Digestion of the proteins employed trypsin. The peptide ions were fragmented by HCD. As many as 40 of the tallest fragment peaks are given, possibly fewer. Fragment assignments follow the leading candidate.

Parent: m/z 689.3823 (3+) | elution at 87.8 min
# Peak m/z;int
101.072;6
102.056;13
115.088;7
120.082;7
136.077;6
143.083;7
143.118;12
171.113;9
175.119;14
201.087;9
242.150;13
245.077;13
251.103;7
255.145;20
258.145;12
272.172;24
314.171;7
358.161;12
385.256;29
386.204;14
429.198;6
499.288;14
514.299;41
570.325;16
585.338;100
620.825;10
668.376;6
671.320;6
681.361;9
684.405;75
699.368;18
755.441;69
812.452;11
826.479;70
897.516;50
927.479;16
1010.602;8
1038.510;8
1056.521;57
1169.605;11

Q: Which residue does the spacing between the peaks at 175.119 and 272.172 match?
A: Measured gap 97.053 versus residue mass 97.053: a match to proline (P).

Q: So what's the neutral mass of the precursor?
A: Multiplying (m/z − 1.00728) by 3 gives a neutral mass of 2065.125 Da.

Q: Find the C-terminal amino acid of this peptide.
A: R, that is, arginine.

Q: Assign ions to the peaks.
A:
  101.07 Imm-Q
  102.06 Imm-E
  115.09 internal AA-CO
  143.08 internal AA
  143.12 internal GI-CO
  171.11 internal GI
  175.12 y1
  201.09 internal AE
  242.15 internal IQ
  245.08 internal DE
  255.15 y2-NH3
  258.15 b3
  272.17 y2
  314.17 internal LAE
  358.16 internal ELD
  385.26 y3
  386.20 b4
  429.20 internal AELD
  499.29 b5
  514.30 y4
  570.33 b6
  585.34 y5
  681.36 b7-H2O
  684.41 y6
  699.37 b7
  755.44 y7
  812.45 b8
  826.48 y8
  897.52 y9
  927.48 b9
  1010.60 y10
  1038.51 b10-H2O
  1056.52 b10
  1169.61 b11

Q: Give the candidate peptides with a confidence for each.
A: SGIQLAELDELAAAVAELPR - 90%

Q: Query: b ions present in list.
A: b3, b4, b5, b6, b7, b8, b9, b10 and b11.